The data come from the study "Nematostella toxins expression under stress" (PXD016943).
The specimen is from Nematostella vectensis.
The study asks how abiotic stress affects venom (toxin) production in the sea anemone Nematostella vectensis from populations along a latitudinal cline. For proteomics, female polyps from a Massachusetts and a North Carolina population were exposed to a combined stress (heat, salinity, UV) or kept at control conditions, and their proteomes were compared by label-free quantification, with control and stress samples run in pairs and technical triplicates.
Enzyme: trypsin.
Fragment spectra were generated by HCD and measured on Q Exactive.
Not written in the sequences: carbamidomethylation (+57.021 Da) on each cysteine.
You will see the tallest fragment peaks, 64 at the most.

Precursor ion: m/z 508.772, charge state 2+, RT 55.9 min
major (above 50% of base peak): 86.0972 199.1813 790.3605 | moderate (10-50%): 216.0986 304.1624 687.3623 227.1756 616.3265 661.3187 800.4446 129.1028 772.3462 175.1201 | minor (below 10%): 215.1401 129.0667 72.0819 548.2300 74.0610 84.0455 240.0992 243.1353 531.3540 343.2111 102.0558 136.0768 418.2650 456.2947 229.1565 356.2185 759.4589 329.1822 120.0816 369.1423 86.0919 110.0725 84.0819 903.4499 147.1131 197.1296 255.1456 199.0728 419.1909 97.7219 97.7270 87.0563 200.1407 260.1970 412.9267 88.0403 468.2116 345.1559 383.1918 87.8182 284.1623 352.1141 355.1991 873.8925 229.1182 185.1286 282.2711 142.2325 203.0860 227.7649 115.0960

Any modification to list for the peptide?
No, none to report.

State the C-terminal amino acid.
Arginine [R].

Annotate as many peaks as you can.
175.1201 → y1
304.1624 → y2
419.1909 → y3
548.2300 → y4
661.3187 → y5
790.3605 → y6
903.4499 → y7
227.1756 → b2
356.2185 → b3
772.3462 → y6-18
199.1813 → a2
215.1401 → int IE-28
243.1353 → int IE
84.0455 → imm E-18
86.0972 → imm L/I
88.0403 → imm D
102.0558 → imm E

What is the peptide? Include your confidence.
LIEIEDER
Assignment confidence: 0.99

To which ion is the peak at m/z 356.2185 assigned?
The peak at m/z 356.2185 comes from b3, that is, the first 3 residues (LIE), charge 1+.

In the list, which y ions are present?
y1, y2, y3, y4, y5, y6 and y7.

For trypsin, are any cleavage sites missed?
There are none.